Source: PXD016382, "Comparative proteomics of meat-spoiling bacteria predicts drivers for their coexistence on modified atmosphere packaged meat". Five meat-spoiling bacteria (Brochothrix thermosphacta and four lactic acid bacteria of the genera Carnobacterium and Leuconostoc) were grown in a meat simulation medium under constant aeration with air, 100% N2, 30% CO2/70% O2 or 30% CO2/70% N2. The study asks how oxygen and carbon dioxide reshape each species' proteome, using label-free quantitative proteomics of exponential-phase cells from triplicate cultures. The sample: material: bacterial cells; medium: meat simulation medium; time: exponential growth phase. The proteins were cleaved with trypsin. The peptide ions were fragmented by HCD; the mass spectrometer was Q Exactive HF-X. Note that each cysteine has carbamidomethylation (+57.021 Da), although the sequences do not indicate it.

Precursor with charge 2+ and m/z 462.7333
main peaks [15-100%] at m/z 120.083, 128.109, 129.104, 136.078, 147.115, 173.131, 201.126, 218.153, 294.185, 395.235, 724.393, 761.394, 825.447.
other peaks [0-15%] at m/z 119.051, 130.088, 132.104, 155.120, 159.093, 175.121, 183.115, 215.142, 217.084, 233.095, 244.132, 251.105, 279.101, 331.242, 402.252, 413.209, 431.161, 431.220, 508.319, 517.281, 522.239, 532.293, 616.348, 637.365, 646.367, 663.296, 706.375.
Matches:
1. YDEWIAK, probability 90%
Modifications: none
Molecular formula: C44H61N9O13
Calculated mass: 923.4389 Da
Precursor error: +14.2 ppm
Matched intensity: 39%
Bond coverage: 5 of 6
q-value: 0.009
Measured neutral mass: 923.452 Da
Stretches of unproven order: E3-W4
Ions assigned: imm(Y) = 136.078, y(1)-H2O = 129.104, y(2)-NH3 = 201.126, y(1) = 147.115, y(6) = 761.394, y(2) = 218.153, int DEW = 431.161, imm(W) = 159.093, y(1)-NH3 = 130.088, a(2) = 251.105, y(5) = 646.367, b(2) = 279.101, y(3) = 331.242
Likely interfering peptide: VTSELTFK, 2+, precursor 462.76. Ions: y(2) = 294.185, y(3) = 395.235, y(4) = 508.319, y(5) = 637.365, y(6) = 724.393, y(7) = 825.447